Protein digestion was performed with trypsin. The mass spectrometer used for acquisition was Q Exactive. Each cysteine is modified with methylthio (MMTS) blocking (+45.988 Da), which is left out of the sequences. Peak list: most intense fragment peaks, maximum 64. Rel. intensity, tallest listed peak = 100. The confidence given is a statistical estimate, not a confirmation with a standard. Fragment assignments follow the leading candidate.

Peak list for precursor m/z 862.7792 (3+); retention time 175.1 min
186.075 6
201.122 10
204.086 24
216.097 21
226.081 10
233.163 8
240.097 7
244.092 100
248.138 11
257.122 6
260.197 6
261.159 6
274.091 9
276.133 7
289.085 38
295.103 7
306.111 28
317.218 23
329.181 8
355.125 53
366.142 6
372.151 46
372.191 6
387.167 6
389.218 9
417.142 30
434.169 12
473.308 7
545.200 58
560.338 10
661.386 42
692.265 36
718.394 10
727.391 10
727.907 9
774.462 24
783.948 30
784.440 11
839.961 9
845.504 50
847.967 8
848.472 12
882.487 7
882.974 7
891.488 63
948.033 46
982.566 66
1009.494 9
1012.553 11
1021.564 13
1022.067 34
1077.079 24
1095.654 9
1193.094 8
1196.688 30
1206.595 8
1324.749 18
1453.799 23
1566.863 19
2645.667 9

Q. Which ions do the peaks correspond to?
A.
260.20 y2
317.22 y3
473.31 y5
560.34 y6
661.39 y7
774.46 y8
845.50 y9
982.57 y10
1095.65 y11
1196.69 y12
1324.75 y13
1453.80 y14
727.39 y14(2+)
1566.86 y15
783.95 y15(2+)
847.97 y16(2+)
891.49 y17(2+)
948.03 y18(2+)
1021.56 y19(2+)
289.09 b2
417.14 b3
545.20 b4
692.27 b5
718.39 y14-H2O(2+)
882.49 y17-H2O(2+)
882.97 y17-NH3(2+)
1012.55 y19-H2O(2+)
1077.08 y20-NH3(2+)
201.12 LS internal
216.10 SQ internal
233.16 FL-CO internal
244.09 DQ internal
248.14 QF-CO internal
257.12 QQ internal
261.16 FL internal
276.13 QF internal
329.18 LSQ internal
372.15 DQQ internal
389.22 QFL internal
848.47 y16(2+) 13C

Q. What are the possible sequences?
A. [Acetyl]-MDQQFLSQLEQTLHAITSGVGLK
Reliability: firm
Competing matches: none